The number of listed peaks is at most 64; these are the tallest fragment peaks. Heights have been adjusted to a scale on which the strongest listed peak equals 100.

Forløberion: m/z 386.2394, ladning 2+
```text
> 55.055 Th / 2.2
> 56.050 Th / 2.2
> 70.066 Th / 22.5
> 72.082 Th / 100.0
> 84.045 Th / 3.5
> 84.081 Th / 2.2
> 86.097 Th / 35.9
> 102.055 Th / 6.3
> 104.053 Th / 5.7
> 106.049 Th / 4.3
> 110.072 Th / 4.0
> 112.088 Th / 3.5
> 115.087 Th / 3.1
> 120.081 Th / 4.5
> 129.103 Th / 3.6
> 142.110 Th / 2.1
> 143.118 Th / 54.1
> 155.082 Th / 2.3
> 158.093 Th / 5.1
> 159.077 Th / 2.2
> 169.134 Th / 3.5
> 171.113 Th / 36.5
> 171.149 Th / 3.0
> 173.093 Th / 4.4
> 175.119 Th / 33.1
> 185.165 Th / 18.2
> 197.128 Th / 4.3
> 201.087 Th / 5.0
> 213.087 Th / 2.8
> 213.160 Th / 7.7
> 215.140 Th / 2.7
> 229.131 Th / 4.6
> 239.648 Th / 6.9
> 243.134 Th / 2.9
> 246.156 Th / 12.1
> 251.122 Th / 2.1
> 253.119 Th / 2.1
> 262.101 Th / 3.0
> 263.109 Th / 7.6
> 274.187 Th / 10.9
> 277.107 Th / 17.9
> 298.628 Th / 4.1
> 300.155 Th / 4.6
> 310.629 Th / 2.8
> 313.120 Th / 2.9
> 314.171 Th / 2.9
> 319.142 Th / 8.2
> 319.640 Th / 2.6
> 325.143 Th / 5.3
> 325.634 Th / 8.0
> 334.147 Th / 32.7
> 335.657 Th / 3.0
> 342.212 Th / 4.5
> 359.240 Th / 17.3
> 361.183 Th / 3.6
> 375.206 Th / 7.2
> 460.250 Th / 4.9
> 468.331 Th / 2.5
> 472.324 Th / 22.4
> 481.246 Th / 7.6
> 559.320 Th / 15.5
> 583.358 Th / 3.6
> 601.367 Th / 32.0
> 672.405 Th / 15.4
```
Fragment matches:
175.119 y1
246.156 y2
359.240 y3
472.324 y4
601.367 y5
672.405 y6
171.113 b2
300.155 b3
158.093 y1-NH3
229.131 y2-NH3
342.212 y3-NH3
583.358 y5-H2O
143.118 a2
173.093 int(AE-CO)
201.087 int(AE)
215.140 int(EI-CO)
243.134 int(EI)
314.171 int(AEI)
72.082 immonium V
84.045 immonium E-H2O
86.097 immonium L/I
102.055 immonium E
112.088 immonium R-NH3
Candidates, best first:
  VAEILAR 0.99
Modifications: none
Elemental formula: C34H62N10O10
Bonds covered: 6 of 6
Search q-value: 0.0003
Species: Frankia alni
Precursor neutral mass: 770.464 Da

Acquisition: The analysed material came from Frankia alni ACN14a. Experimental condition: strain: ACN14a. Proteins were cut into peptides with trypsin. Tandem mass spectra were obtained on Q Exactive.